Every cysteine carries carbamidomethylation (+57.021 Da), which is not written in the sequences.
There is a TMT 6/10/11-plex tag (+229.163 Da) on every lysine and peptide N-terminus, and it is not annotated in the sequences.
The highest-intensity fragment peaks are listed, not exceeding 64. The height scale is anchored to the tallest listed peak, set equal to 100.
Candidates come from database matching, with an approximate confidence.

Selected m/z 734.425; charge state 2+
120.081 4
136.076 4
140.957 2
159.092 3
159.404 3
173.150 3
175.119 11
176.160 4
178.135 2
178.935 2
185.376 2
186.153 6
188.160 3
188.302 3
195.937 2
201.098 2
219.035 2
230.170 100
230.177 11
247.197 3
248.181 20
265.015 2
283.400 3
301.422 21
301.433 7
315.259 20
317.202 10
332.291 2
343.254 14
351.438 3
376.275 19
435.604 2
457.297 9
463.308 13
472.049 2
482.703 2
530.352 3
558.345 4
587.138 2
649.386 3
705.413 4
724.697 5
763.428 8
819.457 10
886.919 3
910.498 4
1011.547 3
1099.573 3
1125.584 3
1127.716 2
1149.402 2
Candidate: INTFNWSK, 0.99
Modified residues: only the fixed ones
Calculated monoisotopic mass: 1466.8287 Da
Explained intensity: 59%
From protein: FERM, ARHGEF and pleckstrin domain-containing protein 2 (Farp2, Q91VS8)
Protein positions: 262-269
Protein's organism: Mus musculus
Precursor neutral mass: 1466.835 Da
Order taken from the database: none
Labelled peaks:
ion	m/z
imm(F)	120.081
imm(W)	159.092
tag ion	230.170
a1	315.259
b1	343.254
y1	376.275
b2	457.297
y2	463.308
a3	530.352
b3	558.345
y3	649.386
b4	705.413
y4	763.428
b5	819.457
y5	910.498
y6	1011.547
y7	1125.584

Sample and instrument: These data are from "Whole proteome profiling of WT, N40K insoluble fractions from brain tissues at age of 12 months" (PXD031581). Sampled organism(s): Mus musculus. The sample: run type: fraction series; material: hippocampus; time: 12 months of age; extract: RIPA-insoluble fraction (8 M urea, 2% SDS); tmt mix: wild type and N40K transgenic; fraction: 36. Digestion of the proteins employed trypsin. Run on Q Exactive HF, fragmented with HCD.